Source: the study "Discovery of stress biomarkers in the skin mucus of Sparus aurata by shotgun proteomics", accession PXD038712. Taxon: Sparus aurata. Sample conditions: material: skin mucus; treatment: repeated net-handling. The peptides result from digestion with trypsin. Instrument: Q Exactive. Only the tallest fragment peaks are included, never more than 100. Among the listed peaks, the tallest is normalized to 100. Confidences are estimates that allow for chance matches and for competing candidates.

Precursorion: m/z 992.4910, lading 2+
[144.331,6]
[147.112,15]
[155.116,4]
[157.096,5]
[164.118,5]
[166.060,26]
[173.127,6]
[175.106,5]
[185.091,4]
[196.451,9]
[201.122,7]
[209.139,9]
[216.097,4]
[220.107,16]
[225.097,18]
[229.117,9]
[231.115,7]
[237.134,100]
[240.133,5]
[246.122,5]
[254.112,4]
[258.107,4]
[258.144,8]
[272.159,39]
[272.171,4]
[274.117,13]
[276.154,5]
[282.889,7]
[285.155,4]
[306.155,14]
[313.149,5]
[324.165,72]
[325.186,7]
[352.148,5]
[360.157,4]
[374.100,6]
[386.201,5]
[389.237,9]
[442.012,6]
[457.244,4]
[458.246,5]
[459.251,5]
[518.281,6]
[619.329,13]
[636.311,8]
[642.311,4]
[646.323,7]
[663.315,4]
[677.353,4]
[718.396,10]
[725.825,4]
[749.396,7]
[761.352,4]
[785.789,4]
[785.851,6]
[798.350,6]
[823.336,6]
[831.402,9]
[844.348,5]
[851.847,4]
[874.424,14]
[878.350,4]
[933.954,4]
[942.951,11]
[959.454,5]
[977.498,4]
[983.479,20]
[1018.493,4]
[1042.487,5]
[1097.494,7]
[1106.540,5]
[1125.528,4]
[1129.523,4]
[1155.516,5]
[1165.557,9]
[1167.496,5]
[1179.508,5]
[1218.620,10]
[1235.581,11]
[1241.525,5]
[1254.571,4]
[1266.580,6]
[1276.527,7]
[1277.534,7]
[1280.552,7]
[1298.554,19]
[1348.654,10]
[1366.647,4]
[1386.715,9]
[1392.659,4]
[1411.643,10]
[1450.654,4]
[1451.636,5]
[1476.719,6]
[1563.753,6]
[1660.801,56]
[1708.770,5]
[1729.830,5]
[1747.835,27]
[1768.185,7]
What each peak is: 147.112 = y1, 276.154 = y2, 389.237 = y3, 518.281 = y4, 619.329 = y5, 718.396 = y6, 977.498 = y8, 1106.540 = y9, 1235.581 = y10, 1348.654 = y11, 1476.719 = y13, 1563.753 = y14, 1660.801 = y15, 1747.835 = y16, 874.424 = y16(2+), 942.951 = y17(2+), 237.134 = b2, 324.165 = b3, 636.311 = b7, 749.396 = b8, 1167.496 = b11, 1266.580 = b12, 258.144 = y2-H2O, 1729.830 = y16-H2O, 933.954 = y17-H2O(2+), 306.155 = b3-H2O, 209.139 = a2, 983.479 = p-H2O(2+), 157.096 = int SP-CO, 173.127 = int VT-CO, 185.091 = int SP, 201.122 = int VT, 216.097 = int SGA, 225.097 = int HS, 313.149 = int PSGA
Best hit: VHSPSGALEEC[+57.0215]VVTELEK
Probability correct: 99%
PTMs: carbamidomethylation on C11
Monoisotopic mass: 1982.9619 Da
Mass error: +2.8 ppm
Protein: Filamin B (FLNB, A0A671XU40)
Measured neutral mass: 1982.967 Da